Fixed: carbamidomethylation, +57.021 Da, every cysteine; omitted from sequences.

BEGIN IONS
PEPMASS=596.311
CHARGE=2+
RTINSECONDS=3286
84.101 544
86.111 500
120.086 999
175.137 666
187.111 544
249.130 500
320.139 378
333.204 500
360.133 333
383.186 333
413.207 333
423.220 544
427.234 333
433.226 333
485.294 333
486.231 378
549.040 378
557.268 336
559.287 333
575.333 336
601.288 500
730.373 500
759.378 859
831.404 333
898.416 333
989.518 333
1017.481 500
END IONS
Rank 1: FERPSLESAR [fairly confident]
Modified residues: none | Theoretical neutral mass: 1190.6044 Da | Matched intensity: 25% | Bond coverage: 4 of 9 | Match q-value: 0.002 | Organism: Helicobacter pylori | Neutral mass: 1190.607 Da | Residues whose order the peaks leave open: F1-R3, P4-S5, E7-A9
What each peak is: [(249.130, "a2"), (433.226, "b3"), (575.333, "y5"), (730.373, "b6"), (759.378, "y7"), (1017.481, "b9")]

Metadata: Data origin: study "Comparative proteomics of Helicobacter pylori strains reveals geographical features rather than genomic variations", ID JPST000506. Sample details: organism: Helicobacter pylori. Digest: trypsin.